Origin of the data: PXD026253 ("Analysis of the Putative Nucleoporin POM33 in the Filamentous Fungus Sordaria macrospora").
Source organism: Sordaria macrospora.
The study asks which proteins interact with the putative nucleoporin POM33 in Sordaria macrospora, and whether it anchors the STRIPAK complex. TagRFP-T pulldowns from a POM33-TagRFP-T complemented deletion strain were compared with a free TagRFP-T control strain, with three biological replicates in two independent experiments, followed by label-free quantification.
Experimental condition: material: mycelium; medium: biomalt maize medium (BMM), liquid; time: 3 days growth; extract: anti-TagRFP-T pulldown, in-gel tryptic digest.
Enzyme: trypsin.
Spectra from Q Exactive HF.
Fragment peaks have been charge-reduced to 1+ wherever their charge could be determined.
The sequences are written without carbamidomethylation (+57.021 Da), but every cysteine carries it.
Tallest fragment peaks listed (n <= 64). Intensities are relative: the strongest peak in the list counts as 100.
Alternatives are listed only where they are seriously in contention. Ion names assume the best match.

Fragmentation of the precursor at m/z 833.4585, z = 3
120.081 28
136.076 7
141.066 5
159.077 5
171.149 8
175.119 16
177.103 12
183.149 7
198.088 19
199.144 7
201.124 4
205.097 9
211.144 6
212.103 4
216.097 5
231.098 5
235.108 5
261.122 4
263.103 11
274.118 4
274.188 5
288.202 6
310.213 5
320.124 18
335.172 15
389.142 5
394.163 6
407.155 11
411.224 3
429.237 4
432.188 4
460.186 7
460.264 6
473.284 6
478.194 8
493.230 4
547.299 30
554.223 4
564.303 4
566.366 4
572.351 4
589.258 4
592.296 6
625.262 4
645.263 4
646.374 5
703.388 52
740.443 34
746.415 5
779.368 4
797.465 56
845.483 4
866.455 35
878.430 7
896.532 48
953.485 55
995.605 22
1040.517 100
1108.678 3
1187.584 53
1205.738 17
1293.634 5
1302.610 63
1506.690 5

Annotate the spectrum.
mz,ion
175.119,y1
473.284,y4
572.351,y5
740.443,y7
797.465,y8
896.532,y9
995.605,y10
1108.678,y11
1205.738,y12
199.144,b2
429.237,b4
592.296,b5
1293.634,b12
411.224,b4-H2O
171.149,a2
564.303,a5
310.213,int PLV
394.163,int TEY
493.230,int VTEY
136.076,immonium Y

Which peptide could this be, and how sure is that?
VVTEYISGTTQNPLVVGPAVALNR
Confidence in the match: 0.98

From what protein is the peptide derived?
Uncharacterized protein (SMACR_02523, A0A8S8ZLI7), residues 230 to 253.

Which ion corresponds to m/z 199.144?
The ion b2 accounts for m/z 199.144: the first 2 residues (VV), charge 1+.